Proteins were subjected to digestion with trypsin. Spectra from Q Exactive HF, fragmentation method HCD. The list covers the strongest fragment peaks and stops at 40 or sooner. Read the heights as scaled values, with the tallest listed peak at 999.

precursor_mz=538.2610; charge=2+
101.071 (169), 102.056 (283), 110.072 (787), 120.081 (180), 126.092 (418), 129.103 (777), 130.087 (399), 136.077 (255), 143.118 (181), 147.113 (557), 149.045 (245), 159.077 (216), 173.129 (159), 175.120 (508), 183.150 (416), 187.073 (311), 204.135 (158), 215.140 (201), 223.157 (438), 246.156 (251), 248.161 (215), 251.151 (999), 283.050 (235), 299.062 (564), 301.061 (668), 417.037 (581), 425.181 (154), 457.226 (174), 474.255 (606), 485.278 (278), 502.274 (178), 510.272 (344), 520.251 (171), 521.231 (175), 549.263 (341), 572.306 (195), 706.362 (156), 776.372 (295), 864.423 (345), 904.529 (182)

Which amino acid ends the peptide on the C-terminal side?
The residue is lysine (K).

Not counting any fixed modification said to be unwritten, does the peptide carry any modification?
Yes. On the peptide: oxidation on M5.

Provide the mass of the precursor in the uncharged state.
The neutral mass is 1074.507 Da, from (m/z − 1.00728) × 2.

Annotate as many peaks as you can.
147.113 (y1 +K) | 485.278 (y5) | 572.306 (y6 +S) | 776.372 (y8 +GM[Oxidation]) | 187.073 (b2 +GE) | 129.103 (y1-H2O) | 130.087 (y1-NH3) | 159.077 (a2) | 102.056 (immonium E)

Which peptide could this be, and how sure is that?
GELGM[Oxidation]SPPGSK
Posterior probability: 99%
Competing matches: nothing close

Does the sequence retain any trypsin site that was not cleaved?
Missed sites: 0.

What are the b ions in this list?
b2.

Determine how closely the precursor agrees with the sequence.
The mass error is +5.5 ppm, as the calculated m/z is 538.2581.